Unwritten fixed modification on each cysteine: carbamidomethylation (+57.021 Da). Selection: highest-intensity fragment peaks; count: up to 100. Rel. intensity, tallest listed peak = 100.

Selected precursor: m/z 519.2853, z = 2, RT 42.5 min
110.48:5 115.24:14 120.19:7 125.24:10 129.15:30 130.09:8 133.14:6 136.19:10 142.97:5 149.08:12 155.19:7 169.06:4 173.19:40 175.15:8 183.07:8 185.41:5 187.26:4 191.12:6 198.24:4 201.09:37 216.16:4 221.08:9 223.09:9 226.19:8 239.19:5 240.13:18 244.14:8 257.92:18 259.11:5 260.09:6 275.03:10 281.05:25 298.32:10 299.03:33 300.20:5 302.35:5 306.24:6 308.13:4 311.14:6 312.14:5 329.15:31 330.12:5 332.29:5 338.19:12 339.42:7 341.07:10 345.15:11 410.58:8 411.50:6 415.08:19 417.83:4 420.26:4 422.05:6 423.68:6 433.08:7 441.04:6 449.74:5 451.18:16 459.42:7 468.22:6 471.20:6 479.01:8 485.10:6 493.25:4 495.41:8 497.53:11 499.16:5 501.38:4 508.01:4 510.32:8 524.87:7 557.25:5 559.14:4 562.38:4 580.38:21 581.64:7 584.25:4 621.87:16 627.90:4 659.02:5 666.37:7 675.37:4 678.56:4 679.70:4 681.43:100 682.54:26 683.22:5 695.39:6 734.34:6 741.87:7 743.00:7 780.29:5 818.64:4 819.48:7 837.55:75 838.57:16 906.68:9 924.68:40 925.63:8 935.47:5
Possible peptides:
#1 LSGVTEIYR, probability 0.99
Mods: none; Theoretical neutral mass: 1036.5553 Da; Cleavages seen: 7 of 8; Species: Methylorubrum extorquens
Peak identities: 136.19 -> Y immonium, 173.19 -> a(2)+, 175.15 -> y(1)+, 183.07 -> b(2)-H2O+, 201.09 -> b(2)+, 240.13 -> b(3)-H2O+, 338.19 -> y(2)+, 341.07 -> y(5)++, 451.18 -> y(3)+, 562.38 -> y(4)-H2O+, 580.38 -> y(4)+, 681.43 -> y(5)+, 682.54 -> y(5)+ isotope, 819.48 -> y(7)-H2O+, 837.55 -> y(7)+, 838.57 -> y(7)+ isotope, 924.68 -> y(8)+, 925.63 -> y(8)+ isotope

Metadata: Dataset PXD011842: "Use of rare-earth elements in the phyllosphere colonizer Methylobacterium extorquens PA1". The sample was obtained from Methylorubrum extorquens PA1. Digestion: trypsin. Fragment spectra were generated by HCD and measured on Orbitrap Fusion. Fragments were measured at unit resolution, so match them within 0.5 m/z.